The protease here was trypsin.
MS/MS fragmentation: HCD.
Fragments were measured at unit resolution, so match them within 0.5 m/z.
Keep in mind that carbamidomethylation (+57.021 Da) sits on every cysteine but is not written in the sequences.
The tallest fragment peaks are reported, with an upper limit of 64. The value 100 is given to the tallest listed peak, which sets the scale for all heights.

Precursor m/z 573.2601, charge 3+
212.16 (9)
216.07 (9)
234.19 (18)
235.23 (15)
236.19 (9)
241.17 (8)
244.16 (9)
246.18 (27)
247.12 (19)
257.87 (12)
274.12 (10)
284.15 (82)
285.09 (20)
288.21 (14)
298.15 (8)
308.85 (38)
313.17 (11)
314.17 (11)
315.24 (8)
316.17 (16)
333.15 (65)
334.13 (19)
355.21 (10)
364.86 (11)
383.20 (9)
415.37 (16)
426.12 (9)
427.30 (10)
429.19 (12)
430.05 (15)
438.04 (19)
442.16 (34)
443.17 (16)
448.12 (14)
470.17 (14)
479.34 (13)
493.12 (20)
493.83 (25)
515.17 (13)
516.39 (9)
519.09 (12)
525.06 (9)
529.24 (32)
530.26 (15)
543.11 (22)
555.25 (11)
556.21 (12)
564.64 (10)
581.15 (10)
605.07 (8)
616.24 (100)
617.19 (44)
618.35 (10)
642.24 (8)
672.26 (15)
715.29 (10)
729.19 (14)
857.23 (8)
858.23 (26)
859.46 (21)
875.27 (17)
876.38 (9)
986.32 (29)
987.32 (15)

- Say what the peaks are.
  274.12 -> b2-18; 308.85 -> y5^2+; 333.15 -> y2; 438.04 -> b7^2+; 448.12 -> y3; 515.17 -> y9^2+; 519.09 -> y4; 616.24 -> y5; 617.19 -> y5 M+1; 715.29 -> y6; 729.19 -> b6-17; 875.27 -> b7; 876.38 -> b7 M+1

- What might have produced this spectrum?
  1. QYMHEGEQVPADWK 99%

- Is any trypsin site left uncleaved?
  No missed cleavages.

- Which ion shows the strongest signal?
  Identity of m/z 616.24: y5 - the last 5 residues (PADWK), charge 1+.

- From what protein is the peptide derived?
  Acetolactate synthase (alsS, Q04789), residues 357 to 370.

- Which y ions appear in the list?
  y2, y3, y4, y5, y6 and y9.